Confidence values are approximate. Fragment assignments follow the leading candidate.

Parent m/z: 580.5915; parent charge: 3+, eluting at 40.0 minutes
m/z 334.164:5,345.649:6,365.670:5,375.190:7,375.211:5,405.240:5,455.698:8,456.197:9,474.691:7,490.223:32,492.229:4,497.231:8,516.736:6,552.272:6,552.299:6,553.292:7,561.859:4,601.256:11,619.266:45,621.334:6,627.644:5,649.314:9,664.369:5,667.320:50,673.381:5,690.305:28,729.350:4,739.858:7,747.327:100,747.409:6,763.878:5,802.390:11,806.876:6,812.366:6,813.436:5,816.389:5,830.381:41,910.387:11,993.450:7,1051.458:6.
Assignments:
334.164 b6++
455.698 y8++
456.197 y8++ 13C
490.223 y4
497.231 b8++
516.736 b9-H2O++
552.299 b5
601.256 y5-H2O
619.266 y5
649.314 b6-H2O
667.320 b6
690.305 y6
747.327 y7
802.390 a7
812.366 b7-H2O
830.381 b7
910.387 y8
993.450 b8
Peptide matches:
* PHGLFDYYGAEDAER: high, 99%
PTMs: none
Formula: C78H106N20O26
Mass error: -3.5 ppm
Share of listed intensity explained: 76%
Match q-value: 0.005
From protein: Pyruvate:ferredoxin (Flavodoxin) oxidoreductase (nifJ, A0A4R4GGS2)
Position in protein: 259-273
Precursor neutral mass: 1738.753 Da
Residues the ladder does not order: P1-F5, D12-R15

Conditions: Derived from Phocaeicola dorei CL02T00C15. The study asks how Bacteroides species change Clostridioides difficile toxin expression in mixed biofilms. Proteomics compares Phocaeicola (Bacteroides) dorei biofilms grown alone with biofilms co-cultured with C. difficile, three biological replicates each. Sample details: strain: CL02T00C15; medium: SAB+ broth. The sample was digested using trypsin. Run on timsTOF Pro.